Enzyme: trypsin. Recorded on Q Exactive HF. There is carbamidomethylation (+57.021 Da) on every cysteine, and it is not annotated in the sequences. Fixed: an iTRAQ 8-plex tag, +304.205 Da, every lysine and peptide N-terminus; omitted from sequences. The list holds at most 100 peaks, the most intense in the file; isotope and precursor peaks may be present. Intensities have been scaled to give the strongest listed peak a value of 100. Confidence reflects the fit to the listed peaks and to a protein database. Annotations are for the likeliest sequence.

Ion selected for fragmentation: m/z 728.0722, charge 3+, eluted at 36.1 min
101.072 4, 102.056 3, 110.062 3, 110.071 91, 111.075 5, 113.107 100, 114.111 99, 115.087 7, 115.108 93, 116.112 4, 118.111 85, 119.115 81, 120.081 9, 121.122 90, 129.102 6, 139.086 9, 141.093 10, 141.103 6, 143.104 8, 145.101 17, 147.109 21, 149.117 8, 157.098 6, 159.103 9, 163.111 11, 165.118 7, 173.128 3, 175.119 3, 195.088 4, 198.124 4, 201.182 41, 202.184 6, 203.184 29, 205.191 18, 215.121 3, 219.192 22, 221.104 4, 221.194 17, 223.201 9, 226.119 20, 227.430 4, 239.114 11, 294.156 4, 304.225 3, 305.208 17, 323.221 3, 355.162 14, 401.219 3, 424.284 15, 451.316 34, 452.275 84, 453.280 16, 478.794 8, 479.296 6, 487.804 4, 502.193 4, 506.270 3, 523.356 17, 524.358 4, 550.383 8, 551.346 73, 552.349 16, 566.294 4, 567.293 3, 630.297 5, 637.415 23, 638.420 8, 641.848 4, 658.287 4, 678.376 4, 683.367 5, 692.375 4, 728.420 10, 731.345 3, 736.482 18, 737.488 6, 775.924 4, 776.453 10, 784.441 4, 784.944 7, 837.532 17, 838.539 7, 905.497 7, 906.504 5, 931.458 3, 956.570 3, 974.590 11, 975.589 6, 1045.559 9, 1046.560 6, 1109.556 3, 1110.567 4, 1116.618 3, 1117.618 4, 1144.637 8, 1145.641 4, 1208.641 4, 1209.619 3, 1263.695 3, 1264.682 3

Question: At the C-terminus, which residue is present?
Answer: Residue: lysine (K).

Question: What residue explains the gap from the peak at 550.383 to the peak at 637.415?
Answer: The two peaks differ by 87.032; this matches serine (S), residue mass 87.032.

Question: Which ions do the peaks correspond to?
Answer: imm(Q) at 101.072, imm(E) at 102.056, imm(H) at 110.071, imm(H) M+1 at 111.075, reporter at 113.107, reporter at 114.111, reporter at 115.108, reporter at 116.112, reporter at 118.111, reporter at 119.115, reporter at 121.122, internal GV-CO at 129.102, internal GV at 157.098, internal PQ-CO at 198.124, internal PQ at 226.119, internal HT at 239.114, internal GVH at 294.156, a1 at 424.284, y1 at 451.316, b1 at 452.275, b1 M+1 at 453.280, y6-H2O++ at 478.794, y6-H2O++ M+1 at 479.296, y6++ at 487.804, internal PQEM(+15.99) at 502.193, a2 at 523.356, a2 M+1 at 524.358, y2 at 550.383, b2 at 551.346, b2 M+1 at 552.349, y3 at 637.415, y3 M+1 at 638.420, internal PQEM(+15.99)GV at 658.287, y4 at 736.482, y4 M+1 at 737.488, b4 at 776.453, y5 at 837.532, y5 M+1 at 838.539, b5 at 905.497, b5 M+1 at 906.504, y6-H2O at 956.570, y6 at 974.590, y6 M+1 at 975.589, b7-CH4SO at 1045.559, b7-CH4SO M+1 at 1046.560, b7 at 1109.556, b7 M+1 at 1110.567

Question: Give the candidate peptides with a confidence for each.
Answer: FVPQEM(+15.99)GVHTVSVK
Probability: 99%